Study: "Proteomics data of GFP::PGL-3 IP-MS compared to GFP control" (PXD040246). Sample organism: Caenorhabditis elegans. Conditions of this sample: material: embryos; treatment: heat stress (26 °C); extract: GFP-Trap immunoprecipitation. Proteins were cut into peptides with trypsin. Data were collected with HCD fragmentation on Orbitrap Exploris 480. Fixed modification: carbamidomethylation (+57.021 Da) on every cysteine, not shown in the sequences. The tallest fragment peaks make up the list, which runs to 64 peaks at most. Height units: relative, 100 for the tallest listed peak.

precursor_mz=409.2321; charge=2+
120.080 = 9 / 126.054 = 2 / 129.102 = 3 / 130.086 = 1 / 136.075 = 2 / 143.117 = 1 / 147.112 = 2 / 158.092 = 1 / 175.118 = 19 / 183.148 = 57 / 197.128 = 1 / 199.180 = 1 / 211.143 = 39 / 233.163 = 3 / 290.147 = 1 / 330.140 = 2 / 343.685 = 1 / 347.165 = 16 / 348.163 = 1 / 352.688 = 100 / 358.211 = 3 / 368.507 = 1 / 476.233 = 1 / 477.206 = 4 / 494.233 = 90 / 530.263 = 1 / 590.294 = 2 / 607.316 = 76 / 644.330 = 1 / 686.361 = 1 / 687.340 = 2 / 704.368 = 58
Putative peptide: IPLFGDR
Estimated probability: 0.99
Elemental formula: C38H60N10O10
Mass error: +0.3 ppm
Explained intensity: 96%
Protein match: Transcription termination factor 2 (CELE_T23H2.3, P91494)
Residues: 604-610
Organism: Caenorhabditis elegans
Measured neutral mass: 816.450 Da
Annotation:
mz,ion
120.080,F immonium
158.092,y1-NH3
175.118,y1
183.148,a2
211.143,b2
290.147,y2
330.140,y3-NH3
343.685,y6-H2O(2+)
347.165,y3
352.688,y6(2+)
358.211,internal PLF
477.206,y4-NH3
494.233,y4
590.294,y5-NH3
607.316,y5
686.361,y6-H2O
687.340,y6-NH3
704.368,y6